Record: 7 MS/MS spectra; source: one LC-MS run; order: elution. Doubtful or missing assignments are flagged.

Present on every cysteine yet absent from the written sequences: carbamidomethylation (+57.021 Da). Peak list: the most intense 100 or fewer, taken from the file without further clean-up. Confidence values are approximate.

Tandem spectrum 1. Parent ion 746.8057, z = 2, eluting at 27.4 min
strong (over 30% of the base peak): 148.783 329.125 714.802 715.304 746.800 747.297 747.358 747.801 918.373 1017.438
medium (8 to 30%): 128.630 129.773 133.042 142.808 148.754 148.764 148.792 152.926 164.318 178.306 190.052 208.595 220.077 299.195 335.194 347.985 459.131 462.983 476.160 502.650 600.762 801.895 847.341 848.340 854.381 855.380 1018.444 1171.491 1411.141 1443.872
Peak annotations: y6 = 847.34, y7 = 918.37, y8 = 1017.44, b3 = 329.13, b4 = 476.16, y7-CH4SO = 854.38, a1 = 133.04, prec-CH4SO²⁺ = 714.80, prec²⁺ = 746.80, prec-CH4SO²⁺ M+1 = 715.30, prec²⁺ M+1 = 747.30, prec²⁺ M+2 = 747.80, y6 M+1 = 848.34, y8 M+1 = 1018.44
Sequences that fit:
- CPAM[Oxidation]VAYCM[Oxidation]TTR [0.90]
Theoretical neutral mass: 1491.5979 Da
Cleavages seen: 4 of 11
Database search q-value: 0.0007

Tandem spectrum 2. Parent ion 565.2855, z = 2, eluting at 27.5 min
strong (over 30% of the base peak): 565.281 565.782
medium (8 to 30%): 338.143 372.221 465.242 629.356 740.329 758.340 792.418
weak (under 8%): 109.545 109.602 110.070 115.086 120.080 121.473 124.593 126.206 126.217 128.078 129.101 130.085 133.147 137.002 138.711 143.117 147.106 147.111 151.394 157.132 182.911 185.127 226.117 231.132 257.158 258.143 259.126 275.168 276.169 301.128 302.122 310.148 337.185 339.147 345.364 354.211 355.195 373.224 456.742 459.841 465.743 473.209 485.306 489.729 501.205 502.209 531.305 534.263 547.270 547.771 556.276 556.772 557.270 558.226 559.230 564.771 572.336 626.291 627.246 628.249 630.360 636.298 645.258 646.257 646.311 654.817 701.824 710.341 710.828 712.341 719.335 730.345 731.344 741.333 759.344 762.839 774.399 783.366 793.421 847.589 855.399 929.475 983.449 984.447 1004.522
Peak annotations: y1 = 147.11, y2 = 275.17, y3 = 372.22, y6 = 730.35, b7 = 758.34, b8 = 855.40, b9 = 983.45, y1-H2O = 129.10, y1-NH3 = 130.09, y2-H2O = 257.16, y2-NH3 = 258.14, y3-H2O = 354.21, y3-NH3 = 355.20, y6-H2O = 712.34, b6-NH3 = 626.29, b7-H2O = 740.33, prec-H2O²⁺ = 556.28, prec-NH3²⁺ = 556.77, prec²⁺ = 565.28, y3 M+1 = 373.22, prec-NH3²⁺ M+1 = 557.27, prec²⁺ M+1 = 565.78, y6 M+1 = 731.34, b7-H2O M+1 = 741.33, b7 M+1 = 759.34, b9 M+1 = 984.45
Sequences that fit:
- ANLTGWDPQK [0.85]
- something else [0.15]
Theoretical neutral mass: 1128.5564 Da
Cleavages seen: 4 of 9
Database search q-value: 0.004

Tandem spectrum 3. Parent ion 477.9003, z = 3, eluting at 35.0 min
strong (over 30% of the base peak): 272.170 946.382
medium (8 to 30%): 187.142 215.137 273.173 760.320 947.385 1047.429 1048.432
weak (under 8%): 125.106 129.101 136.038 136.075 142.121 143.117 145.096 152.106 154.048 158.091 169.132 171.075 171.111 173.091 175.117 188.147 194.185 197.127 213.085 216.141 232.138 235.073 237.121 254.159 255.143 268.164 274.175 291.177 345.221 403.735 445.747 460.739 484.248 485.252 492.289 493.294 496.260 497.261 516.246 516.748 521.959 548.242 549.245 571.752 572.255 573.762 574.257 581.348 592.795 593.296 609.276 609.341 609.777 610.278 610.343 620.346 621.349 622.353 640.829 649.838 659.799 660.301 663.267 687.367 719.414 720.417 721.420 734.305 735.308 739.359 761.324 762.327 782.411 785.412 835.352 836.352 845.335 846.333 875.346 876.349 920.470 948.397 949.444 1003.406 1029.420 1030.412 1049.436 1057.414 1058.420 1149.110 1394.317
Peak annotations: y1 = 175.12, y2 = 272.17, y4 = 484.25, y8²⁺ = 516.25, y9²⁺ = 573.76, y10²⁺ = 609.28, y11²⁺ = 659.80, b2 = 215.14, y1-NH3 = 158.09, y2-H2O = 254.16, y2-NH3 = 255.14, b2-H2O = 197.13, b3-H2O = 268.16, b10-H2O²⁺ = 571.75, a2 = 187.14, int. TA-CO = 145.10, int. TA = 173.09, int. DP = 213.09, int. DFRE = 548.24, a2 M+1 = 188.15, b2 M+1 = 216.14, y2 M+1 = 273.17, y2 M+2 = 274.18, y4 M+1 = 485.25, y8²⁺ M+1 = 516.75, int. DFRE M+1 = 549.25, y10²⁺ M+1 = 609.78, y10²⁺ M+2 = 610.28, y11²⁺ M+1 = 660.30
Sequences that fit:
- LTADFREDPDPR [0.99]
Theoretical neutral mass: 1430.6790 Da
Cleavages seen: 7 of 11
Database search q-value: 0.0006

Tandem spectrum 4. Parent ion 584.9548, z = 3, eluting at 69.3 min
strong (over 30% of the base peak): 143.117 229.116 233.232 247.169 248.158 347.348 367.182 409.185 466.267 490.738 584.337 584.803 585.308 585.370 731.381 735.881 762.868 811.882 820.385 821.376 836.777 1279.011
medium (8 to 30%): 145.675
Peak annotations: y3 = 409.19, y12²⁺ = 762.87, y13²⁺ = 820.39, b2 = 229.12, y13-NH3²⁺ = 811.88
Sequences that fit:
- LDVEKELEM[Oxidation]QISM[Oxidation]R [0.60]
- something else [0.40]

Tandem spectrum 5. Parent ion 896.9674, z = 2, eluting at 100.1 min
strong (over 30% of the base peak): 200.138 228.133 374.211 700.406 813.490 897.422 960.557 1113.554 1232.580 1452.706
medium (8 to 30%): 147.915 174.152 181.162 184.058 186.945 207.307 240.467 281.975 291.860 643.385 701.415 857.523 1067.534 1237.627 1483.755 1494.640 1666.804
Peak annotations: y4 = 374.21, y7 = 643.39, y8 = 700.41, y9 = 813.49, y10 = 960.56, y14 = 1452.71, b2 = 228.13, a2 = 200.14, y8 M+1 = 701.42
Sequences that fit:
- LNLDTEM[Oxidation]FIGGLVGAAR [0.90]
Theoretical neutral mass: 1791.9189 Da
Cleavages seen: 7 of 16
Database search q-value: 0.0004

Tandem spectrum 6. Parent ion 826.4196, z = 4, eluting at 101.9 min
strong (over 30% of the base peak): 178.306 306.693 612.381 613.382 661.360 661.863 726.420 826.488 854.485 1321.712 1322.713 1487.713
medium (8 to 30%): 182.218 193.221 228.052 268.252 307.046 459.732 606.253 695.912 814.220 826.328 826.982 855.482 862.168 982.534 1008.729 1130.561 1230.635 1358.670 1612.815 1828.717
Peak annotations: y5 = 612.38, y5²⁺ = 306.69, y6 = 726.42, y7 = 854.49, y8 = 982.53, y11 = 1321.71, y11²⁺ = 661.36, b11 = 1130.56, b13 = 1358.67, b14 = 1487.71, y5 M+1 = 613.38, y11²⁺ M+1 = 661.86, y7 M+1 = 855.48, y11 M+1 = 1322.71
Sequences that fit:
- KLDLDNSGSLSVEEFM[Oxidation]SLPELQQNPLVQR [0.90]
Theoretical neutral mass: 3301.6500 Da
Cleavages seen: 8 of 28
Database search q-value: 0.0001

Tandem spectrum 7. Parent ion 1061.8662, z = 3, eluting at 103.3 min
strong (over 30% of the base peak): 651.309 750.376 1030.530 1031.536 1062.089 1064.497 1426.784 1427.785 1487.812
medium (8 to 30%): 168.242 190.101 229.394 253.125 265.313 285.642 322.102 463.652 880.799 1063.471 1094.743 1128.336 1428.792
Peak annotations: y7 = 651.31, y8 = 750.38, y11 = 1064.50, b10 = 1030.53, y5-H2O²⁺ = 253.13, b10 M+1 = 1031.54
Sequences that fit:
- RVSM[Oxidation]ELGGLAPFIVFDSANVDQAVAGAM[Oxidation]ASK [0.60]
- something else [0.40]

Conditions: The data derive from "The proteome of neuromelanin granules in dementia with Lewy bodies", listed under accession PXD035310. Taxonomy: Homo sapiens. Exploratory study of the proteome of neuromelanin granules and the surrounding substantia nigra tissue, isolated by laser microdissection from post-mortem brains of dementia with Lewy bodies cases and healthy controls. Global label-free data-dependent proteomics was validated by targeted parallel reaction monitoring. Digestion protease: trypsin. Recorded with HCD fragmentation (instrument: Orbitrap Fusion Lumos).